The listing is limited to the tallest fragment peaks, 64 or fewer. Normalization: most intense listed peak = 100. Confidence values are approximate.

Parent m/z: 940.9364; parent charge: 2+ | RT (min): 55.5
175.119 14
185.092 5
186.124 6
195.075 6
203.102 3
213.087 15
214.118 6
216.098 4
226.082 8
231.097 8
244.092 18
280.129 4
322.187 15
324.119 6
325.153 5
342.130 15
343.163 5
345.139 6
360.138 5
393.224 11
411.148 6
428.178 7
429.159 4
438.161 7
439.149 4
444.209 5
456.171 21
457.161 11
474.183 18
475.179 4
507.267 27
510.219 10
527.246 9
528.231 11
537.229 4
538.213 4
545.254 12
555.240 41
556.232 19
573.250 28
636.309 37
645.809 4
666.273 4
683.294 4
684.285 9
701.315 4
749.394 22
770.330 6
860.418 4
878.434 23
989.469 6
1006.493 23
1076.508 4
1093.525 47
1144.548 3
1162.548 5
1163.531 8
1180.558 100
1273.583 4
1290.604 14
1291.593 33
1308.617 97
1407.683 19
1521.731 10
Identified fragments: 175.119 y1 +R, 322.187 y2 +F, 393.224 y3 +A, 507.267 y4 +N, 636.309 y5 +E, 749.394 y6 +I, 878.434 y7 +E, 1006.493 y8 +Q, 1093.525 y9 +S, 1180.558 y10 +S, 1308.617 y11 +Q, 1407.683 y12 +V, 1521.731 y13 +N, 231.097 b2 +ET, 360.138 b3 +E, 474.183 b4 +N, 573.250 b5 +V, 701.315 b6 +Q, 860.418 y7-H2O, 989.469 y8-NH3, 1076.508 y9-NH3, 1162.548 y10-H2O, 1163.531 y10-NH3, 1290.604 y11-H2O, 1291.593 y11-NH3, 645.809 y11-H2O(2+), 213.087 b2-H2O, 342.130 b3-H2O, 456.171 b4-H2O, 457.161 b4-NH3, 555.240 b5-H2O, 683.294 b6-H2O, 684.285 b6-NH3, 770.330 b7-H2O, 203.102 a2, 545.254 a5, 186.124 internal NV-CO, 214.118 internal NV, 216.098 internal QS, 226.082 internal EN-H2O, 244.092 internal EN, 325.153 internal ENV-H2O, 343.163 internal ENV, 345.139 internal TEN, 444.209 internal TENV
Possible identities: {"ETENVQSSQEIENAFR": "99%"}
Molecular formula: C77H121N23O32; Calculated mass: 1879.8548 Da; Intensity explained: 87%; Backbone bonds with an ion: 14 of 15; Observed mass: 1879.858 Da; Residues the ladder does not order: E1-T2

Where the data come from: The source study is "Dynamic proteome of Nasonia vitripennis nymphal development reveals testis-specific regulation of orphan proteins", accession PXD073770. The material is from Nasonia vitripennis. The proteins were cleaved with trypsin. Run on Q Exactive HF.